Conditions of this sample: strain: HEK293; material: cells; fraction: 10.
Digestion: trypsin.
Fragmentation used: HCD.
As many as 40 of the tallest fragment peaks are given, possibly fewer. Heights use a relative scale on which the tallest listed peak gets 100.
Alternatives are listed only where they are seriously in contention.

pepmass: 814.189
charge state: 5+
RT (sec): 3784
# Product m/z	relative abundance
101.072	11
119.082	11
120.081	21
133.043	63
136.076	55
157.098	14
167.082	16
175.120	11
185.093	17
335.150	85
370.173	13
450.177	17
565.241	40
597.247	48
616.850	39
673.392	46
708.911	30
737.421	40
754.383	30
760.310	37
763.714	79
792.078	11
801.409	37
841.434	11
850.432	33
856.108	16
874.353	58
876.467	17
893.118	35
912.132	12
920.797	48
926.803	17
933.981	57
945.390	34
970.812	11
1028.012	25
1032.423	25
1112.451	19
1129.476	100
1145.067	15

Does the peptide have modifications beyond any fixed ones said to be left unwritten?
Yes, it is modified: carbamidomethylation on C26 and carbamidomethylation on C34.

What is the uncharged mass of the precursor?
Neutral mass = 5 × (m/z − 1.00728) = 4065.909 Da.

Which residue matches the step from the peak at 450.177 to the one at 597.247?
The step is 147.070; phenylalanine (F) has residue mass 147.068 and matches it.

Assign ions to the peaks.
- y1 +R, 175.12
- y2 +C(cam), 335.15
- y3 +D, 450.18
- y4 +F, 597.25
- y5 +Y, 760.31
- y6 +N, 874.35
- y7 +A, 945.39
- y8 +S, 1032.42
- y9 +P, 1129.48
- y9²⁺, 565.24
- b7, 850.43
- b11²⁺, 616.85
- b12²⁺ +I, 673.39
- b13²⁺ +A, 708.91
- b14²⁺ +G, 737.42
- b16²⁺ +YD, 876.47
- b17²⁺ +D, 933.98
- b19²⁺ +MG, 1028.01
- b21²⁺ +PH, 1145.07
- b21³⁺, 763.71
- b22³⁺ +I, 801.41
- b24³⁺ +FQ, 893.12
- b25³⁺ +T, 926.80
- y9-NH3, 1112.45
- internal GV, 157.10
- internal PS-H2O, 167.08
- internal PS, 185.09
- internal PSAN, 370.17
- Q immonium, 101.07
- F immonium, 120.08
- C(cam) immonium, 133.04
- Y immonium, 136.08

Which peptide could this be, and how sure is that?
YGRRPYGVGLLIAGYDDMGPHIFQTC(cam)PSANYFDC(cam)R
Probability: 99%